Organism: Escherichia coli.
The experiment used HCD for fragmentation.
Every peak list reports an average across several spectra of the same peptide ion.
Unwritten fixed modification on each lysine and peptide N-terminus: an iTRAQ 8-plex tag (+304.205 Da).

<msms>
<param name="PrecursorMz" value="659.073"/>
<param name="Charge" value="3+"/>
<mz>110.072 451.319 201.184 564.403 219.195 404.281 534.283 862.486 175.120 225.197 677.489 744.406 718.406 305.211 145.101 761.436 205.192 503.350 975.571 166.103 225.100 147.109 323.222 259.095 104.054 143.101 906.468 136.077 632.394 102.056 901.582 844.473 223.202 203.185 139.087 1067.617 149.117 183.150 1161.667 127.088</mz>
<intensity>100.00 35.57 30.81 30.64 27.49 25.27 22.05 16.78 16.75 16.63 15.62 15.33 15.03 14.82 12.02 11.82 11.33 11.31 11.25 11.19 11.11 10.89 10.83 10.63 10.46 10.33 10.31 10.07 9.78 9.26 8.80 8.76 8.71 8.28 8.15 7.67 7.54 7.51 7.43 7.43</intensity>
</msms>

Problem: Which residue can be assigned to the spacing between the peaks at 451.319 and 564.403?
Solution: Observed 113.084, residue mass 113.084, matched to leucine or isoleucine (L/I).

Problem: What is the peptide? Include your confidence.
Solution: VVEETLVSHLLK
Probability: 0.99
Other candidates: -

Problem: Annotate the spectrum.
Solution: imm(E) (102.056), imm(H) (110.072), internal SH (225.100), internal EE (259.095), intact tag (305.211), b(1)+ (404.281), y(1)+ (451.319), b(2)+ (503.350), y(2)+ (564.403), b(3)+ (632.394), y(3)+ (677.489), b(4)+ (761.436), b(5)-H2O+ (844.473), b(5)+ (862.486), y(5)+ (901.582), b(6)+ (975.571), b(8)+ (1161.667)